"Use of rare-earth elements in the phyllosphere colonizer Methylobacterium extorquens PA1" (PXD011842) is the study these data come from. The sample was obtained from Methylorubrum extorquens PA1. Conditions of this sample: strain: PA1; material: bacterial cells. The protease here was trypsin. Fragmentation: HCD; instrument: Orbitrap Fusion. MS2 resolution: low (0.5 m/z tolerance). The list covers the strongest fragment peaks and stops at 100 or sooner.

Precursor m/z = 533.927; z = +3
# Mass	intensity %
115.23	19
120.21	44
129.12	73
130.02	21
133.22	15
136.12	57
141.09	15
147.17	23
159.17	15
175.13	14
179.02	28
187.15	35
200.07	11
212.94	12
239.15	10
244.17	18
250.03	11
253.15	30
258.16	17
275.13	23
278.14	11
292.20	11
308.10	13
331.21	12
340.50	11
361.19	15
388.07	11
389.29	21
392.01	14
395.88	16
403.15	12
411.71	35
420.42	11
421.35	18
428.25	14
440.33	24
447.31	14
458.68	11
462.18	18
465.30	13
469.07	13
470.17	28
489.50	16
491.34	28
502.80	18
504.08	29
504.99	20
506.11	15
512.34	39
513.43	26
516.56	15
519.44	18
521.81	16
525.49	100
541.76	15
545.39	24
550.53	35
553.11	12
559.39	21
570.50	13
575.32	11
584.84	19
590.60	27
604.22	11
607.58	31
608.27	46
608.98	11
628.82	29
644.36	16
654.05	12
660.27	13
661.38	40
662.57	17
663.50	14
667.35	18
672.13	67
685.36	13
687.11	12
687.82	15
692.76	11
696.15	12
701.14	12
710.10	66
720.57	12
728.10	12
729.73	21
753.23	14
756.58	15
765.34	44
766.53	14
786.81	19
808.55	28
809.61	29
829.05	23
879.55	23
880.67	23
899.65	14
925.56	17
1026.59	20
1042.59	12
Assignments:
- 147.17: y1 +K
- 275.13: y2 +K
- 661.38: y6
- 808.55: y7 +F
- 879.55: y8 +A
- 440.33: y8^2
- 1042.59: y9 +Y
- 521.81: y9^2
- 550.53: y10^2 +G
- 608.27: y11^2 +D
- 672.13: y13^2 +GA
- 765.34: y15^2 +GE
- 129.12: b2 +AG
- 258.16: b3 +E
- 361.19: b8^2
- 1026.59: b11 +AFS
- 120.21: imm. F
- 136.12: imm. Y
- 662.57: y6 iso1
Ranking:
1) AGEGADGYAFSDALKK, probability 99%
Mods: none | Formula: C70H106N18O25 | Backbone bonds with an ion: 12 of 15 | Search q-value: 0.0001 | Neutral mass: 1598.759 Da